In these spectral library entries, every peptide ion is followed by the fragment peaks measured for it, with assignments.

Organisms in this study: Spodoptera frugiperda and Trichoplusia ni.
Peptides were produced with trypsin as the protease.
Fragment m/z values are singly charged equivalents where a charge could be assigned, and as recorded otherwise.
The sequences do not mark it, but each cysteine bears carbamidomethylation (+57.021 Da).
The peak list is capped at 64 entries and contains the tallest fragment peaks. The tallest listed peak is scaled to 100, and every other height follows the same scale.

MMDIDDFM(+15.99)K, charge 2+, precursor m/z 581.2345
120.081 30 immonium F
126.097 3
129.102 5 y1-H2O
130.086 7 y1-NH3
136.075 9
138.055 11
142.068 11
147.114 5 y1
168.820 5
171.183 4
175.119 8
187.090 84
187.145 6
190.072 11
201.123 8
219.079 9
228.135 11
235.093 71 a2
263.087 19 b2
276.134 9
294.149 10 y2
357.068 18
359.068 7
377.222 7 y3-CH4SO
378.116 20 b3
441.217 21 y3
492.243 9 y4-CH4SO
528.280 8
538.944 6
556.245 19 y4
607.269 19 y5-CH4SO
620.263 6
631.336 6
660.326 10
671.271 38 y5
720.356 6 y6-CH4SO
773.415 12
784.359 10 y6
820.326 11
822.340 9
829.391 7
830.407 7
835.383 90 y7-CH4SO
858.471 5
899.384 100 y7
935.463 6
942.468 10
943.454 7
966.422 45 y8-CH4SO
1030.425 32 y8
Chance of being right: 99%